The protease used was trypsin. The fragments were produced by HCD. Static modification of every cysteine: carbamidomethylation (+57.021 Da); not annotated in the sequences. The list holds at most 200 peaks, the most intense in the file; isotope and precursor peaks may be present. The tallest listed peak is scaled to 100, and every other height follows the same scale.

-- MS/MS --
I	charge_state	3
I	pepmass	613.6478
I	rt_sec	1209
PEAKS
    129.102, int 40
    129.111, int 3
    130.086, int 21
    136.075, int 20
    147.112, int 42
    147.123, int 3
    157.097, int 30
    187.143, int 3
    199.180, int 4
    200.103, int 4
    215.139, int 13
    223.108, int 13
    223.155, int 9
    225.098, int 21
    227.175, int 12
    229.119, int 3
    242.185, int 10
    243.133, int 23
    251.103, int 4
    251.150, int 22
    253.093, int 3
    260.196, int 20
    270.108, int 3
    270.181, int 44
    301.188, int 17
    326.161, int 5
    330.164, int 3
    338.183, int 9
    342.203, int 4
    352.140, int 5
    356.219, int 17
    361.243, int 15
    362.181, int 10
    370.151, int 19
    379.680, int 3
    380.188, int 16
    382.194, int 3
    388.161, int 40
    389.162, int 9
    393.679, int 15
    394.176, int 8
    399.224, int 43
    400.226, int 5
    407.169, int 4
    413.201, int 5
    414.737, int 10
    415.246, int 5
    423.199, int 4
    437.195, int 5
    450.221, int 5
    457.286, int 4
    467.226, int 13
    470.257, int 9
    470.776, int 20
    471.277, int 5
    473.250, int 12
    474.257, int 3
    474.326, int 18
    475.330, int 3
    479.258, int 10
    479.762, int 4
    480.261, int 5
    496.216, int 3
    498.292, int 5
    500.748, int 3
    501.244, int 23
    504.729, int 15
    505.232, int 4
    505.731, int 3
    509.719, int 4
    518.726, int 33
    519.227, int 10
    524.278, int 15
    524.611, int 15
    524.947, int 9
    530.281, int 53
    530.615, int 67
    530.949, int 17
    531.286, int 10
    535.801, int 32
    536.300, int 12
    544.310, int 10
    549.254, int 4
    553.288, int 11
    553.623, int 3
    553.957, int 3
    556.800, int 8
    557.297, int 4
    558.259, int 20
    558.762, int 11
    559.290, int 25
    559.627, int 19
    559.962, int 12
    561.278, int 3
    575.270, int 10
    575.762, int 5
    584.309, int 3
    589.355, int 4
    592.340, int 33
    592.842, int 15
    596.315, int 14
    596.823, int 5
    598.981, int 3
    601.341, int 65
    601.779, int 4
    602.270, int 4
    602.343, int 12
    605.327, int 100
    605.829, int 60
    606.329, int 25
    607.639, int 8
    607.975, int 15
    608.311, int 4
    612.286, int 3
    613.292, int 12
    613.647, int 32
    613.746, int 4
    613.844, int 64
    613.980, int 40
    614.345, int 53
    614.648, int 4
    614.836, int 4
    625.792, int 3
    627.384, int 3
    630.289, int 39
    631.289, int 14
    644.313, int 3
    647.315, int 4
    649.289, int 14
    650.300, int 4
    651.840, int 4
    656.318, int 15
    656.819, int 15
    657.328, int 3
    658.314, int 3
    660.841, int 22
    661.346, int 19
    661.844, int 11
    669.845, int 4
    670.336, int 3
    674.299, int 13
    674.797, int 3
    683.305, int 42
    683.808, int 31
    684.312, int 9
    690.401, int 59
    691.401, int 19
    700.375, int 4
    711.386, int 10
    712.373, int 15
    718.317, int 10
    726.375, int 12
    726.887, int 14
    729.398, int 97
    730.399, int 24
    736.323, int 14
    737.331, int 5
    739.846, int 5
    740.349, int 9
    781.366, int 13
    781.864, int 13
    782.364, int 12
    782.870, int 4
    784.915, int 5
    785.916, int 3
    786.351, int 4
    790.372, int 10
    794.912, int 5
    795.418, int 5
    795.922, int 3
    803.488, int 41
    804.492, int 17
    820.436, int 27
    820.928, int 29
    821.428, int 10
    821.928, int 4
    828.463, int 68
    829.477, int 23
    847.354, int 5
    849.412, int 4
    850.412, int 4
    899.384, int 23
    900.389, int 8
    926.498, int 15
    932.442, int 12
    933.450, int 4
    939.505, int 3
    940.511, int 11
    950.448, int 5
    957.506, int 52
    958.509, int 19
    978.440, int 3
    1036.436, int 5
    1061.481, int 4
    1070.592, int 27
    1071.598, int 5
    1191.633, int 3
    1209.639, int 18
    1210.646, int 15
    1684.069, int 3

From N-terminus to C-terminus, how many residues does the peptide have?
The peptide is 16 residues long.

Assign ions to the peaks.
ion	m/z
y1+ +K	147.112
y2+ +L	260.196
y3+ +T	361.243
y4+ +I	474.326
y5+ +D	589.355
y6+ +T	690.401
y7+ +L	803.488
y8++ +H	470.776
y10++ +GD	556.800
y11+ +P	1209.639
y11++	605.327
y12++ +Q[Deamidated]	669.845
y14++ +HL	794.912
y14+++	530.281
y15+++ +S	559.290
b2+ +YS	251.103
b3+ +H	388.161
b4+ +L	501.244
b5+ +Q[Deamidated]	630.289
b8+ +PGD	899.384
b9+ +H	1036.436
b9++	518.726
b10++ +L	575.270
b11++ +T	625.792
b12++ +D	683.305
b13++ +I	739.846
b14++ +T	790.372
y1-H2O+	129.102
y1-NH3+	130.086
y2-H2O+	242.185
y11-H2O+	1191.633
y11-H2O++	596.315
y12-H2O++	660.841
b3-H2O+	370.151
b9-H2O++	509.719
b12-H2O++	674.299
b14-H2O++	781.366
b14-NH3++	781.864
a2+	223.108
a4+	473.250
parent-H2O+++	607.639
parent-NH3+++	607.975
parent+++	613.647
internal-PGD	270.108
internal-LTD	330.164
internal-SHL	338.183
internal-HLQ[Deamidated]	380.188
internal-PGDH	407.169
internal-GDHL	423.199
internal-SHLQ[Deamidated]	467.226
immonium Y	136.075
b3+ M+1	389.162
y8++ M+1	471.277
a4+ M+1	474.257
y4+ M+1	475.330
b9++ M+1	519.227
y14+++ M+1	530.615
y14+++ M+2	530.949
y14+++ M+3	531.286
y10++ M+1	557.297
y15+++ M+1	559.627
y15+++ M+2	559.962
y11-H2O++ M+1	596.823
y11++ M+1	605.829
y11++ M+2	606.329
parent-NH3+++ M+1	608.311
parent+++ M+1	613.980
b5+ M+1	631.289
y12-H2O++ M+1	661.346
y12-H2O++ M+2	661.844
b12-H2O++ M+1	674.797
b12++ M+1	683.808
b12++ M+2	684.312
y6+ M+1	691.401
b13++ M+1	740.349
b14-NH3++ M+1	782.364
b14-NH3++ M+2	782.870
y14++ M+1	795.418
y14++ M+2	795.922
y7+ M+1	804.492
b8+ M+1	900.389
y11+ M+1	1210.646

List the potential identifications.
YSHLQ[Deamidated]PGDHLTDITLK 99%